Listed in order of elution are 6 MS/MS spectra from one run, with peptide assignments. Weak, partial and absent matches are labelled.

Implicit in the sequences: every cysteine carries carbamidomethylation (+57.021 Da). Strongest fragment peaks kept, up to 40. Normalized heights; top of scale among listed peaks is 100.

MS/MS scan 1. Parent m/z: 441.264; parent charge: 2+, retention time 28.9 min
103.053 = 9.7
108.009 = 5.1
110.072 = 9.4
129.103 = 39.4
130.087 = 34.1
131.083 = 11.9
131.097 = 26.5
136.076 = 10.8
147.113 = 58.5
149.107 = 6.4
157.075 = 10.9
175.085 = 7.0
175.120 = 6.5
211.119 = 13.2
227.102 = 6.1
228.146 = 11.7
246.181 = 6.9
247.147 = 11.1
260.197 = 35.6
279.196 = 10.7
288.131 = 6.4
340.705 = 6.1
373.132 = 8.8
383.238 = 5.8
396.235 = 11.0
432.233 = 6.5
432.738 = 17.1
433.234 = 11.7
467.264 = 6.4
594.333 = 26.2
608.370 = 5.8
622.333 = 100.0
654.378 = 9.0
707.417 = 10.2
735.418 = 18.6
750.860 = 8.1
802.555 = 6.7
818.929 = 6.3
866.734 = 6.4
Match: ARPAPEIK (prob. 85%)
Calculated mass: 880.5131 Da
Explained intensity: 63%
Neutral mass: 880.513 Da
Peak identities: b6 at 622.333, y1 at 147.113, y1-H2O at 129.103, y2 at 260.197, y1-NH3 at 130.087, a6 at 594.333, b7 at 735.418, b2-NH3 at 211.119, b2 at 228.146, b5(2+) at 247.147, b4 at 396.235, a7 at 707.417, y6 at 654.378, int(PE) at 227.102

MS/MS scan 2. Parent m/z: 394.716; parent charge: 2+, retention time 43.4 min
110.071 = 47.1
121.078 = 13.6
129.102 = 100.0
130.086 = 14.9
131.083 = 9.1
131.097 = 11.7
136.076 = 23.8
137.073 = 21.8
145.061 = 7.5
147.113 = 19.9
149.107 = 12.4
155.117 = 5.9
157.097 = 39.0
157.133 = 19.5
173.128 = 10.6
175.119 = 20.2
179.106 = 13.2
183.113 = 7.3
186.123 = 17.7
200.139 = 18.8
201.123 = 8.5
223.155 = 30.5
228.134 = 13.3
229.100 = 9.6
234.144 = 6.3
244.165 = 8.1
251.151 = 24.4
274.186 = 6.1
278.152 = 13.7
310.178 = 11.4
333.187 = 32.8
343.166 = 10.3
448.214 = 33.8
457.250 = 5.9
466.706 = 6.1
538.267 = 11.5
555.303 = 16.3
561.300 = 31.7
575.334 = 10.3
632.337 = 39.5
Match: GVAIDGTR (prob. 85%)
Calculated mass: 787.4188 Da
Explained intensity: 43%
Neutral mass: 787.417 Da
Peak identities: a2 at 129.102, y6 at 632.337, b2 at 157.097, y4 at 448.214, y3 at 333.187, y5 at 561.300, y1 at 175.119, a3 at 200.139, b3 at 228.134

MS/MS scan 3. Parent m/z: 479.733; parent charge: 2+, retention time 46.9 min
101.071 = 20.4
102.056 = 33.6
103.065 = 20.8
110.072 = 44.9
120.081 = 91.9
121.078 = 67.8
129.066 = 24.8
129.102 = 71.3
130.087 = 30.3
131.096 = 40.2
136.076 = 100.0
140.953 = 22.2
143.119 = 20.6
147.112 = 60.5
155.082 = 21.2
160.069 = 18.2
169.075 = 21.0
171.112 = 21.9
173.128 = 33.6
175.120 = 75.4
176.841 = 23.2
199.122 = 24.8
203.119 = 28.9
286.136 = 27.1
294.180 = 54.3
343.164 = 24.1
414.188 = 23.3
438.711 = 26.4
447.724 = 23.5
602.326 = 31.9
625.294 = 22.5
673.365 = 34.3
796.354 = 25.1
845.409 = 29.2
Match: no confident match
Neutral mass: 957.451 Da

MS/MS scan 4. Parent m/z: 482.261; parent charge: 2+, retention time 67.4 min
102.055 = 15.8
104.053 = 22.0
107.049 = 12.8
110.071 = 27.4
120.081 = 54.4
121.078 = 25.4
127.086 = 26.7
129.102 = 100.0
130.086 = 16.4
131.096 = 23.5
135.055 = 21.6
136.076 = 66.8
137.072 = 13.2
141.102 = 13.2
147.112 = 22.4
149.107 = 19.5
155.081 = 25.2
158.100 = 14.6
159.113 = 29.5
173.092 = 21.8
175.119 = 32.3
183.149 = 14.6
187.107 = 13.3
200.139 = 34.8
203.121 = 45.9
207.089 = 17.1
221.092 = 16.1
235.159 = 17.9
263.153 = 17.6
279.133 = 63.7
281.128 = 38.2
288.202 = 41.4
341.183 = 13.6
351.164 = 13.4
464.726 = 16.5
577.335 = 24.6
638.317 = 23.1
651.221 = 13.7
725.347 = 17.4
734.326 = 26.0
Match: not identified
Neutral mass: 962.507 Da

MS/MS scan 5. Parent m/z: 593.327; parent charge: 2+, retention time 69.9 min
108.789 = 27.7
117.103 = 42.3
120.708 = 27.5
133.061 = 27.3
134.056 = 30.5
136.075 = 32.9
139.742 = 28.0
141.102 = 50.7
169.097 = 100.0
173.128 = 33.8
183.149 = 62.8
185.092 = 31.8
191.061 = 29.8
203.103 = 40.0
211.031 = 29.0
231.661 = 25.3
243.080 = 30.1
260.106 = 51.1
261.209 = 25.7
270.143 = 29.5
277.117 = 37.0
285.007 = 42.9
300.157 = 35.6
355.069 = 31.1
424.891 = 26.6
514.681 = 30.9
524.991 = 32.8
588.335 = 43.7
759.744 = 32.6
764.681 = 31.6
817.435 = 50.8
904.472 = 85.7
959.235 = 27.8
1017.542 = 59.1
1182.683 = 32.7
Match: APISSAAPISSGK (prob. 90%)
Calculated mass: 1184.6401 Da
Explained intensity: 24%
Neutral mass: 1184.639 Da
Peak identities: b2 at 169.097, y10 at 904.472, y9 at 817.435, a2 at 141.102, y6 at 588.335

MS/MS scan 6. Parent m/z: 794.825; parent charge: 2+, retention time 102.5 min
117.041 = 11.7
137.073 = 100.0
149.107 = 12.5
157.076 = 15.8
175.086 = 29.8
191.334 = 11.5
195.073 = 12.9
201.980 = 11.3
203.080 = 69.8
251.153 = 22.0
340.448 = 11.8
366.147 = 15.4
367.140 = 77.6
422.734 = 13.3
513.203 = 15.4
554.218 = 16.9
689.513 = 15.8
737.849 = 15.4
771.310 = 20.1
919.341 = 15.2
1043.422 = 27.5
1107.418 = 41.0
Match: no peptide assigned
Neutral mass: 1587.635 Da

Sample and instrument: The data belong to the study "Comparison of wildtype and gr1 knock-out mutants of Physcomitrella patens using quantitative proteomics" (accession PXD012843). Organism of origin: Physcomitrium patens. Experimental condition: material: protonema; treatment: high light; time: 1 h; mixed genotypes: wild type background (plastid roGFP2 sensor line) and gr1 knockout. Enzyme used for proteolysis: trypsin. Acquisition details: instrument Q Exactive, fragmentation HCD.